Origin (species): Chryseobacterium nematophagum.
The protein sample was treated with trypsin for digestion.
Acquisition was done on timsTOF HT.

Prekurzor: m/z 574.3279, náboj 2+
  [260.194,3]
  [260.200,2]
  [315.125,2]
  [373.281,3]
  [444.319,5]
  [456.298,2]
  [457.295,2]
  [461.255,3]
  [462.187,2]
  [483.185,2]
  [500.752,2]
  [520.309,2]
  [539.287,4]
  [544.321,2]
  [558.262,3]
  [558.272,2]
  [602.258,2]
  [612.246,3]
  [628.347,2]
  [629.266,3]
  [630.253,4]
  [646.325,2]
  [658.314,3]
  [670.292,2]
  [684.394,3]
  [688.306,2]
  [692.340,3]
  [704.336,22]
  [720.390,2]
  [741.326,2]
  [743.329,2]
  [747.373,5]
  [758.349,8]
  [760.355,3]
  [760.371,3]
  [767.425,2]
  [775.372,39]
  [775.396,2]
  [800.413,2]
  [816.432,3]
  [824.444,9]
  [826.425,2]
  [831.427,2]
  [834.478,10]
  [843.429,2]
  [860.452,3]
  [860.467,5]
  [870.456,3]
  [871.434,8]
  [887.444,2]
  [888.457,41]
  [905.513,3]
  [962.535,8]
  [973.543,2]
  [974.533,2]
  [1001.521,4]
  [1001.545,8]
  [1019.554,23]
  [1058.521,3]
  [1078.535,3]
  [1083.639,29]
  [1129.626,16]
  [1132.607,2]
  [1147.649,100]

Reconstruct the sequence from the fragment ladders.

The neutral mass calculated from the precursor m/z 574.3279 and charge 2+ is 1146.641 Da.

y ladder (C-terminus first), start = water + proton (19.018):
y2 260.194: +241.176 = a gap that could be K + L/I
y3 373.281: +113.087 = L/I
y4 444.319: +71.038 = A
y(n) 834.478: +390.159 = residues left unassigned
y(n) 905.513: +71.035 = A
y(n) 962.535: +57.022 = G
y(n) 1019.554: +57.019 = G
Delta mass, final y ion to intact peptide (MH+): 128.09 = K

Stepping through the b ions from the N-terminus, beginning from a proton (1.007):
b(n) 461.255: +460.248 = residues left unassigned
b(n) 704.336: +243.081 = a gap that could be D + Q, or E + N, or G + W
b(n) 775.372: +71.036 = A
b(n) 888.457: +113.085 = L/I
b(n) 1001.545: +113.088 = L/I
(MH+ - H2O) less the final b ion: 128.09 = K

Between the cleavages of b 461.255 and y 834.478, by the precursor mass: 147.08 = F

Sequence with mass gaps: KGGAF{243.081}ALLK. Mass does not tell L from I, so L stands for either.

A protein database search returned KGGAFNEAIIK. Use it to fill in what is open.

243.081 = NE (calculated 243.086)
The peptide's calculated mass is 1146.640 Da.

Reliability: almost certain
Fragment assignments:
y2: 260.19
y3: 373.28
y4: 444.32
b5: 461.26
b6-NH3: 558.27
b7: 704.34
b8-NH3: 758.35
b8: 775.37
y7: 834.48
a9: 860.47
b9-H2O: 870.46
b9-NH3: 871.43
b9: 888.46
y8: 905.51
y9: 962.54
a10: 973.54
b10: 1001.55
y10: 1019.55
precursor: 1147.65